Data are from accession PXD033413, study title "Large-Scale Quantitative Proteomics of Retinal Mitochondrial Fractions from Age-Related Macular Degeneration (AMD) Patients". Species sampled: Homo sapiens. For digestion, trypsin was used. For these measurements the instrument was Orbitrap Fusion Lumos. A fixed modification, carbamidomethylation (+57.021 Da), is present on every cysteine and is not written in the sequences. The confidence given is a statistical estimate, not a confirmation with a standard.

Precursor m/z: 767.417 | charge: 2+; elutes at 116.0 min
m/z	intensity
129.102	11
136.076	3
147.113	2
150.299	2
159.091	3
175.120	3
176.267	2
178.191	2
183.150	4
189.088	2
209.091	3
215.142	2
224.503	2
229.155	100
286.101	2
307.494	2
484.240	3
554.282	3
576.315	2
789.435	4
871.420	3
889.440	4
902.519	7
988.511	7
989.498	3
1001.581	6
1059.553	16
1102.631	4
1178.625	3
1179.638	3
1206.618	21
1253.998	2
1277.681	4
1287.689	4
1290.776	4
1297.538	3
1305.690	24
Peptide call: KIGYNPDTVAFVPI
Confidence: 90%
Modified residues: none; Theoretical neutral mass: 1532.8239 Da; Termini: one end was not made by the enzyme
Fragment matches:
* 136.08 = imm(Y)
* 229.16 = y2+
* 484.24 = internal-PDTVA
* 576.32 = b5+
* 889.44 = b8+
* 988.51 = b9+
* 1059.55 = b10+
* 1178.63 = a11+
* 1179.64 = a11+ isotope
* 1206.62 = b11+
* 1287.69 = b12-H2O+
* 1305.69 = b12+